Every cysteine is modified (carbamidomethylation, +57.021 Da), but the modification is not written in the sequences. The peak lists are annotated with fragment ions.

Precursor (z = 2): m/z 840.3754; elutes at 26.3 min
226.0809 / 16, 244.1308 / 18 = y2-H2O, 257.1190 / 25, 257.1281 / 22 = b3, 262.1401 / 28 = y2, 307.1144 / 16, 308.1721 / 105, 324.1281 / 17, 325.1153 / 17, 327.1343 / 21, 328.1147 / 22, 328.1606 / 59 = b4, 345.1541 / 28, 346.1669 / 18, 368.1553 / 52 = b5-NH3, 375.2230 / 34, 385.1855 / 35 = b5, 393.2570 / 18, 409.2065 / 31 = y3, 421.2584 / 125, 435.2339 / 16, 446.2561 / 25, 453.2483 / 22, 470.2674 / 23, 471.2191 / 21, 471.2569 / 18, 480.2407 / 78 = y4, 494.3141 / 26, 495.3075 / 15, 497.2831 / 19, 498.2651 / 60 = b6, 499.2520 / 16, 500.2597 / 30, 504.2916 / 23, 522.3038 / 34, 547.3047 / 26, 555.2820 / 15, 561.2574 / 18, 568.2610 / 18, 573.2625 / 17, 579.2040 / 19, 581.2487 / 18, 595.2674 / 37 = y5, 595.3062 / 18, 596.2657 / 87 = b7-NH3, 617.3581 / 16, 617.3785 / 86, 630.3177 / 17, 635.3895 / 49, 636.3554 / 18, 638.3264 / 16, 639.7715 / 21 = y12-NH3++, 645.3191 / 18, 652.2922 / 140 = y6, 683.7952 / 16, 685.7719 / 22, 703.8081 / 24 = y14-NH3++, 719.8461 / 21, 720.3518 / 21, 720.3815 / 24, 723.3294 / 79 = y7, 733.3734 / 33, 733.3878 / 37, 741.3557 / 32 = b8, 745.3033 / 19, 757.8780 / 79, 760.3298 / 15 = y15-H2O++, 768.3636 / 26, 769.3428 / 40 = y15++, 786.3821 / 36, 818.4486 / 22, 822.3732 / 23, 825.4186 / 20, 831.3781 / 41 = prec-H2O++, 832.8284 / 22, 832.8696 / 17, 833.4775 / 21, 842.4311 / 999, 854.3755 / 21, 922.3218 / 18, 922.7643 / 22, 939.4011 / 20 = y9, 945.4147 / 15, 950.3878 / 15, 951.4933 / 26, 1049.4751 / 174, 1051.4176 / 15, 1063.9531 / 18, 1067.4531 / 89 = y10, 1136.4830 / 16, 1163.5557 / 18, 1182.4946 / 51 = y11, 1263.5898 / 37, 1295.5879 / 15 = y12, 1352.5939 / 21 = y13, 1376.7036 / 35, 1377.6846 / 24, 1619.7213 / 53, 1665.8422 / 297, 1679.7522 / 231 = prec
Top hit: AANAGLDQESAGDAFDK
Match probability: 99%
Alternative assignments: none
PTMs: none
Formula: C69H106N20O29
Calculated mass: 1678.7435 Da
Share of listed intensity explained: 28%
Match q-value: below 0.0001
Species: Caulobacter vibrioides
Neutral mass: 1678.736 Da

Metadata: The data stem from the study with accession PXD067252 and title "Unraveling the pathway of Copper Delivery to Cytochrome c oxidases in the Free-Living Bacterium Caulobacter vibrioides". The analysed material came from Caulobacter vibrioides NA1000. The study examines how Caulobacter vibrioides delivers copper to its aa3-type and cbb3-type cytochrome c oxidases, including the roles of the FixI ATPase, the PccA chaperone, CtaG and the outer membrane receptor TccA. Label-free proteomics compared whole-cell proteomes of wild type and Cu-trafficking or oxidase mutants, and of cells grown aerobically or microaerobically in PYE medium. The proteins were cleaved with trypsin. Source instrument: timsTOF Pro.